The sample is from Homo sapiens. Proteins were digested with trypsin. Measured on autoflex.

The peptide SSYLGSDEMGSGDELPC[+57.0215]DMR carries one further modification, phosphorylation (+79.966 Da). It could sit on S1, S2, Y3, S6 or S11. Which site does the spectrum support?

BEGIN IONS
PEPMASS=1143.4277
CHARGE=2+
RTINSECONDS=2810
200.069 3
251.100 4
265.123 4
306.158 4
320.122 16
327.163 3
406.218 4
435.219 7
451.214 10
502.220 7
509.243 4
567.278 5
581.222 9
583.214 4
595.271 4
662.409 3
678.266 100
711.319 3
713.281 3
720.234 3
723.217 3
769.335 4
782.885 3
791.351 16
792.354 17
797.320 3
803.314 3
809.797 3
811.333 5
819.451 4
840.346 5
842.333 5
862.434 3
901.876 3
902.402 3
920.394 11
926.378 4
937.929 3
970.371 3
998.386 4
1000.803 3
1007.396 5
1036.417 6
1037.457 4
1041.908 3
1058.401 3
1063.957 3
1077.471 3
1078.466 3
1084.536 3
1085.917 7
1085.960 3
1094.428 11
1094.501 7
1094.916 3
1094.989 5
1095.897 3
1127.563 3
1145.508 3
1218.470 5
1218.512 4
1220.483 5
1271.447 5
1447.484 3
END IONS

The site is S11: SSYLGSDEMGS[+79.9663]GDELPC[+57.0215]DMR. Ion evidence (b(6) at 595.271, b(9) at 970.371 and y(12) at 1447.484) fits S11, not S6. Looking at b(4) at 451.214, b(6) at 595.271 and b(9) at 970.371, the match is with S11, not with Y3. The evidence from b(4) at 451.214, b(6) at 595.271 and b(9) at 970.371 fits S11 and not S2.

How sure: 99%
What each peak is: 678.266 -> y(5), 792.354 -> y(6) isotope, 791.351 -> y(6), 320.122 -> b(3)-H2O, 1094.428 -> parent-H3PO4++, 920.394 -> y(7), 451.214 -> b(4), 581.222 -> y(4), 567.278 -> a(6), 1218.470 -> y(11)-H3PO4, 1007.396 -> y(18)-H3PO4++, 306.158 -> y(2), 251.100 -> internal SY, 595.271 -> b(6), 970.371 -> b(9), 1447.484 -> y(12)